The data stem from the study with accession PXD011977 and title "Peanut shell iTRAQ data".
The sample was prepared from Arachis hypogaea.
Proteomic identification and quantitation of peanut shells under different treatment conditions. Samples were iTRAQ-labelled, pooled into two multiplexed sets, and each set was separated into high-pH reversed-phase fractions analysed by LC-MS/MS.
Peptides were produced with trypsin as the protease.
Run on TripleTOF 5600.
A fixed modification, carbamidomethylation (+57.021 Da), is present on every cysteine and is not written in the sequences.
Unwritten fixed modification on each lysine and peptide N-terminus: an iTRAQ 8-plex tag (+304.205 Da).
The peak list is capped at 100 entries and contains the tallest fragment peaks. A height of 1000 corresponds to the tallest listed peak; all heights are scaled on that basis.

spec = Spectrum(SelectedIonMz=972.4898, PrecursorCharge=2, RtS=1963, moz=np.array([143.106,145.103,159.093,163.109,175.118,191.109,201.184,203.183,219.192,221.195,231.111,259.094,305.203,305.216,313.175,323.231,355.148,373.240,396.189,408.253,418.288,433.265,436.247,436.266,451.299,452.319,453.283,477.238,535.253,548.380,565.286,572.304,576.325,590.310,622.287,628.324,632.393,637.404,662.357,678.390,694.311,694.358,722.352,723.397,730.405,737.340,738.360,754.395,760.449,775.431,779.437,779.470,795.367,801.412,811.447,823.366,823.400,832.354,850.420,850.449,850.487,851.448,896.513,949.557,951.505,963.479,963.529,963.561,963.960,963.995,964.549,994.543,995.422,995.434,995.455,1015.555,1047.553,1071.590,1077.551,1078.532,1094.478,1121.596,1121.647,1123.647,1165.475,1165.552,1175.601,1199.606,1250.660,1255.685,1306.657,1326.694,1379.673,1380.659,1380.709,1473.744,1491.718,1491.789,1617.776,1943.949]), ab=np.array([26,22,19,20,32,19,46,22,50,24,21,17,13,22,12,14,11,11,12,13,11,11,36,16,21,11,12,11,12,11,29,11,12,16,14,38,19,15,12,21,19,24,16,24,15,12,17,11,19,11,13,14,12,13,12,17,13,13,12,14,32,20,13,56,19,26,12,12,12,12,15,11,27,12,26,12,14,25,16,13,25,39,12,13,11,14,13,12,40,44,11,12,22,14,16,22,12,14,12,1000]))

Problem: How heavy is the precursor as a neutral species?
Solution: The neutral mass is 1942.965 Da, from (m/z − 1.00728) × 2.

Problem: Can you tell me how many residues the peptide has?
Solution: Residue count: 15.

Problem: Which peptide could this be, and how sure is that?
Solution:
1. MEEEGDVATAFTLAR (almost certain, 99%)

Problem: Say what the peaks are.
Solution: 175.118: y1, 408.253: a1, 436.247: b1, 565.286: b2, 678.390: y6, 779.437: y7, 823.366: b4, 850.487: y8, 949.557: y9, 963.479: prec-H2O 2+, 963.960: prec-NH3 2+, 995.434: b6, 1047.553: y10-NH3, 1094.478: b7, 1121.596: y11, 1165.552: b8, 1250.660: y12, 1379.673: y13, 1491.718: y14-NH3, 1943.949: prec

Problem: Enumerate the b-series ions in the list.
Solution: b1, b2, b4, b6, b7 and b8.

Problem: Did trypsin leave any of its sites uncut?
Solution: Zero missed sites.

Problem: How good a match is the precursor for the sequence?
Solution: That is an error of +1.9 ppm, since the calculated m/z is 972.4879.

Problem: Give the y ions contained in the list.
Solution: y1, y6, y7, y8, y9, y11, y12 and y13.